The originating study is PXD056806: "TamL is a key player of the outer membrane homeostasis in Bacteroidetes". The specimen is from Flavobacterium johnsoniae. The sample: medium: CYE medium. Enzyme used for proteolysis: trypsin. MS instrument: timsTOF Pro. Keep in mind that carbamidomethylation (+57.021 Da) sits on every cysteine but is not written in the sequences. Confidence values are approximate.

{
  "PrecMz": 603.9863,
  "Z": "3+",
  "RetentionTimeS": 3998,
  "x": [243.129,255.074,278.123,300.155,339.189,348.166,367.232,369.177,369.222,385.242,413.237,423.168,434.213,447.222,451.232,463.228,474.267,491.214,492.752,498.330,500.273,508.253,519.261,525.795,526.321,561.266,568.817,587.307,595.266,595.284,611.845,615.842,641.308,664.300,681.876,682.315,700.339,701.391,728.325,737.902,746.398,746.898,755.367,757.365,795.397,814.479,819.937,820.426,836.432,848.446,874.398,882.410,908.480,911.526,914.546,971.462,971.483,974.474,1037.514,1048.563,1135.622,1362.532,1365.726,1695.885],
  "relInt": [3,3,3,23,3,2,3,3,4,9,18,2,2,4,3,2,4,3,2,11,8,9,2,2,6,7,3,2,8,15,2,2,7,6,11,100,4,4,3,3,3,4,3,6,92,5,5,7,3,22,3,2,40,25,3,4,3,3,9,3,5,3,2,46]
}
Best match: IGFENLSHPLLNPTTR via the M+1 peak [high]
Elemental formula: C81H129N23O24 | Calculated mass: 1807.9581 Da | Backbone bonds with an ion: 10 of 15 | Protein match: MutS domain V (SAMN05444388_12131, A0A1M5VZC1) | Species: Flavobacterium johnsoniae | Precursor neutral mass: 1808.937 Da (M+1 peak)
Peak labels: 300.155 int. PTT; 447.222 b4; 474.267 y4; 561.266 b5; 615.842 y11-H2O(2+); 681.876 y12(2+); 701.391 y6; 746.398 y13(2+); 746.898 y13(2+) iso1; 814.479 y7; 819.937 y14(2+); 848.446 y15(2+); 911.526 y8; 1135.622 y10; 1695.885 y15